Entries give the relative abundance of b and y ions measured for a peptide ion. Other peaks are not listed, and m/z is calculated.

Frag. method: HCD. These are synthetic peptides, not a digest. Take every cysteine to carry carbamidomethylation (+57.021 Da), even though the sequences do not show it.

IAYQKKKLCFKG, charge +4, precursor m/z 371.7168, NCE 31
1008.6023 / 10.6 (y8)
880.5073 / 34.8 (y7)
752.4124 / 37.9 (y6)
650.3657 / 53.0 (y10^2+)
624.3174 / 37.9 (y5)
604.3453 / 6.1 (b5)
568.8340 / 37.9 (y9^2+)
511.2333 / 40.9 (y4)
504.8048 / 60.6 (y8^2+)
457.5919 / 100.0 (y11^3+)
440.7573 / 18.2 (y7^2+)
433.9129 / 75.8 (y10^3+)
430.7713 / 4.5 (b7^2+)
379.5585 / 3.0 (y9^3+)
376.7098 / 6.1 (y6^2+)
351.2027 / 25.8 (y3)
312.6623 / 3.0 (y5^2+)
204.1343 / 37.9 (y2)
185.1284 / 7.6 (b2)

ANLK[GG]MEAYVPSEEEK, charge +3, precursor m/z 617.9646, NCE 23
1134.5612 / 7.0 (b9)
1051.4943 / 3.0 (y9)
1035.4928 / 30.0 (b8)
980.4571 / 5.0 (y8)
872.4294 / 12.0 (b7)
833.9033 / 5.0 (y13^2+)
817.3938 / 9.0 (y7)
801.3923 / 3.0 (b6)
777.3613 / 4.0 (y12^2+)
718.3254 / 100.0 (y6)
672.3497 / 2.0 (b5)
621.2726 / 3.0 (y5)
567.7842 / 4.0 (b9^2+)
541.3093 / 1.0 (b4)
534.2406 / 1.0 (y4)
518.2501 / 7.0 (b8^2+)
436.7184 / 3.0 (b7^2+)
409.2005 / 5.0 (y7^2+)
359.6663 / 28.0 (y6^2+)
299.1714 / 2.0 (b3)
276.1554 / 1.0 (y2)
186.0873 / 4.0 (b2)

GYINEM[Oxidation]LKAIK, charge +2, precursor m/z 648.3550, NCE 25
1149.5973 / 40.0 (b10)
1075.6180 / 23.0 (y9)
1036.5132 / 26.0 (b9)
965.4761 / 7.0 (b8)
962.5339 / 87.0 (y8)
848.4910 / 25.0 (y7)
837.3811 / 8.0 (b7)
724.2971 / 5.0 (b6)
719.4484 / 21.0 (y6)
619.8443 / 13.0 (y10^2+)
577.2617 / 7.0 (b5)
575.3022 / 2.0 (b10^2+)
572.4130 / 8.0 (y5)
538.3126 / 100.0 (y9^2+)
518.7603 / 7.0 (b9^2+)
483.2417 / 1.0 (b8^2+)
481.7706 / 41.0 (y8^2+)
459.3289 / 13.0 (y4)
448.2191 / 4.0 (b4)
424.7491 / 1.0 (y7^2+)
334.1761 / 24.0 (b3)
331.2340 / 39.0 (y3)
260.1969 / 18.0 (y2)
221.0921 / 56.0 (b2)
147.1128 / 55.0 (y1)

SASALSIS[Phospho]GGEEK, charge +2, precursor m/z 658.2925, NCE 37
886.3553 / 14.0 (y8)
686.2393 / 11.0 (y6)
519.2409 / 37.0 (y5)
462.2195 / 14.0 (y4)
430.2296 / 8.0 (b5)
405.1980 / 8.0 (y3)
317.1456 / 25.0 (b4)
276.1554 / 21.0 (y2)
246.1084 / 45.0 (b3)
159.0764 / 100.0 (b2)
147.1128 / 58.0 (y1)

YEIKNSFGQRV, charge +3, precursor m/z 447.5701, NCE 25
935.5057 / 3.0 (y8)
807.4108 / 26.0 (y7)
735.3672 / 12.0 (b6)
693.3679 / 11.0 (y6)
648.3351 / 2.0 (b5)
606.3358 / 16.0 (y5)
589.3198 / 43.0 (y10^2+)
524.7985 / 79.0 (y9^2+)
468.2565 / 29.0 (y8^2+)
459.2674 / 100.0 (y4)
441.7214 / 2.0 (b7^2+)
402.2459 / 7.0 (y3)
368.1872 / 3.0 (b6^2+)
303.6715 / 6.0 (y5^2+)
293.1132 / 38.0 (b2)
274.1874 / 3.0 (y2)
230.1373 / 2.0 (y4^2+)
118.0863 / 4.0 (y1)

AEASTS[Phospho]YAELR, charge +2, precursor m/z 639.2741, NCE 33
1006.4241 / 18.0 (y8)
651.3461 / 21.0 (y5)
488.2827 / 19.0 (y4)
417.2456 / 13.0 (y3)
288.2030 / 35.0 (y2)
272.1241 / 12.0 (b3)
201.0870 / 100.0 (b2)
175.1190 / 24.0 (y1)

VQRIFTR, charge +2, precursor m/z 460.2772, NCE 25
745.4355 / 59.0 (b6)
644.3879 / 33.0 (b5)
536.3191 / 55.0 (y4)
497.3195 / 15.0 (b4)
423.2350 / 22.0 (y3)
410.7430 / 11.0 (y6^2+)
384.2354 / 27.0 (b3)
346.7137 / 12.0 (y5^2+)
276.1666 / 11.0 (y2)
228.1343 / 35.0 (b2)
175.1190 / 100.0 (y1)

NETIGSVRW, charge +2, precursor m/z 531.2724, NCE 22
947.4945 / 2.0 (y8)
857.4476 / 12.0 (b8)
818.4519 / 90.0 (y7)
717.4042 / 52.0 (y6)
604.3202 / 100.0 (y5)
547.2987 / 11.0 (y4)
515.2460 / 3.0 (b5)
474.2509 / 3.0 (y8^2+)
460.2667 / 5.0 (y3)
458.2245 / 7.0 (b4)
429.2274 / 5.0 (b8^2+)
409.7296 / 3.0 (y7^2+)
361.1983 / 5.0 (y2)
359.2057 / 2.0 (y6^2+)
345.1405 / 23.0 (b3)
244.0928 / 62.0 (b2)
205.0972 / 17.0 (y1)

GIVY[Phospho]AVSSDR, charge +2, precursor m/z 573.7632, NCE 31
976.4136 / 45.0 (y8)
877.3452 / 100.0 (y7)
683.3164 / 2.0 (b6)
634.3155 / 64.0 (y6)
584.2480 / 7.0 (b5)
563.2784 / 34.0 (y5)
545.2524 / 3.0 (y9^2+)
513.2109 / 15.0 (b4)
488.7104 / 82.0 (y8^2+)
464.2100 / 57.0 (y4)
377.1779 / 14.0 (y3)
290.1459 / 3.0 (y2)
270.1812 / 16.0 (b3)
175.1190 / 16.0 (y1)
171.1128 / 34.0 (b2)

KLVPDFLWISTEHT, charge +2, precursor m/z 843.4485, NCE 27
1557.7948 / 4.0 (y13)
1444.7107 / 9.0 (y12)
1429.7726 / 9.0 (b12)
1345.6423 / 82.0 (y11)
1300.7300 / 1.0 (b11)
1248.5895 / 3.0 (y10)
1199.6823 / 2.0 (b10)
1133.5626 / 6.0 (y9)
1112.6503 / 5.0 (b9)
999.5662 / 4.0 (b8)
986.4942 / 5.0 (y8)
873.4101 / 13.0 (y7)
813.4869 / 6.0 (b7)
783.9194 / 12.0 (b13^2+)
722.8590 / 14.0 (y12^2+)
700.4028 / 3.0 (b6)
687.3308 / 12.0 (y6)
673.3248 / 10.0 (y11^2+)
574.2467 / 21.0 (y5)
553.3344 / 6.0 (b5)
487.2147 / 5.0 (y4)
386.1670 / 4.0 (y3)
341.2547 / 100.0 (b3)
257.1244 / 24.0 (y2)
242.1863 / 13.0 (b2)

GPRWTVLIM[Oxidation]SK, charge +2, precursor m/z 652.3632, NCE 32
1070.5815 / 27.0 (b9)
923.5461 / 100.0 (b8)
810.4621 / 96.0 (b7)
807.4645 / 7.0 (y7)
706.4167 / 10.0 (y6)
697.3780 / 31.0 (b6)
607.3484 / 14.0 (y5)
494.2643 / 20.0 (y4)
462.2767 / 8.0 (b8^2+)
405.7347 / 14.0 (b7^2+)
381.1802 / 53.0 (y3)
311.1826 / 12.0 (b3)
234.1448 / 61.0 (y2)
147.1128 / 46.0 (y1)

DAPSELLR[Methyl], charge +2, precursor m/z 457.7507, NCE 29
728.4301 / 32.0 (y6)
631.3774 / 48.0 (y5)
544.3453 / 19.0 (y4)
415.3027 / 7.0 (y3)
364.7187 / 100.0 (y6^2+)
302.2187 / 4.0 (y2)
284.1241 / 5.0 (b3)
189.1346 / 5.0 (y1)
187.0713 / 7.0 (b2)

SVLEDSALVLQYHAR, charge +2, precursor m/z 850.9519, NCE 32
1514.7961 / 14.0 (y13)
1401.7122 / 39.0 (y12)
1272.6696 / 45.0 (y11)
1157.6426 / 42.0 (y10)
1070.6106 / 37.0 (y9)
999.5734 / 72.0 (y8)
914.4829 / 3.0 (b9)
886.4894 / 85.0 (y7)
815.4146 / 8.0 (b8)
787.4210 / 100.0 (y6)
757.9017 / 11.0 (y13^2+)
728.3776 / 5.0 (b13^2+)
702.3304 / 11.0 (b7)
701.3597 / 5.0 (y12^2+)
674.3369 / 49.0 (y5)
631.2933 / 7.0 (b6)
546.2783 / 34.0 (y4)
544.2613 / 6.0 (b5)
429.2344 / 7.0 (b4)
383.2150 / 23.0 (y3)
300.1918 / 26.0 (b3)
246.1561 / 19.0 (y2)
187.1077 / 66.0 (b2)
175.1190 / 24.0 (y1)